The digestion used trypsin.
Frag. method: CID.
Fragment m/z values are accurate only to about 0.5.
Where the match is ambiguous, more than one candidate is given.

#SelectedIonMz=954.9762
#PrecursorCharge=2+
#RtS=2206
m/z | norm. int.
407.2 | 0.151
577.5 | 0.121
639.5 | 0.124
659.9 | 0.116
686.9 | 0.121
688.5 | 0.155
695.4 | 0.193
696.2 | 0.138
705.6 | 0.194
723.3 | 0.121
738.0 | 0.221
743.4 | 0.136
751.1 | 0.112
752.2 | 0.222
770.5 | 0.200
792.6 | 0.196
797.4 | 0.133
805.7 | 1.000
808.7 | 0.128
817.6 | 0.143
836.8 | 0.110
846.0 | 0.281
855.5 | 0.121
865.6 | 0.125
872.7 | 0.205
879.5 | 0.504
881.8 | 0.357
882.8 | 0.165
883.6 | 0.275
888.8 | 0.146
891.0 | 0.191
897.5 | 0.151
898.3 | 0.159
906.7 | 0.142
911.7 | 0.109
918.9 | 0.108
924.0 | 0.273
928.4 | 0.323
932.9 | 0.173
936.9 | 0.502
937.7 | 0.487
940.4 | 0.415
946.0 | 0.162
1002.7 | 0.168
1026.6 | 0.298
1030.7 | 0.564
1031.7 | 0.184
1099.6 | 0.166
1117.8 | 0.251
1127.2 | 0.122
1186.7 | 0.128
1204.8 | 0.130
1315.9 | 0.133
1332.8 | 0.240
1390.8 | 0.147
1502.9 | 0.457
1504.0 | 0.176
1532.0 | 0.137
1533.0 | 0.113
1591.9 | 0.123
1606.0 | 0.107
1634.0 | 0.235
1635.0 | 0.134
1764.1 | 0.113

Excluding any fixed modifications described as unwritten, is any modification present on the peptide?
No, none.

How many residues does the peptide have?
A total of 17 residues.

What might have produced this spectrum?
1. PSDTVRNLFSSQGIMEK - 99%

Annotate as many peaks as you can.
407.2 y3, 577.5 y5, 639.5 b6-NH3, 688.5 y6-NH3, 705.6 y6, 752.2 b14²⁺, 770.5 b7, 792.6 y7, 805.7 y14²⁺, 817.6 b15²⁺, 865.6 b8-H2O, 879.5 y8, 883.6 b8, 906.7 y16²⁺, 946.0 p-H2O²⁺, 1002.7 a9, 1026.6 y9, 1030.7 b9, 1031.7 b9+i, 1099.6 b10-H2O, 1117.8 b10, 1186.7 b11-H2O, 1204.8 b11, 1332.8 b12, 1502.9 b14, 1504.0 b14+i, 1606.0 a15, 1634.0 b15, 1635.0 b15+i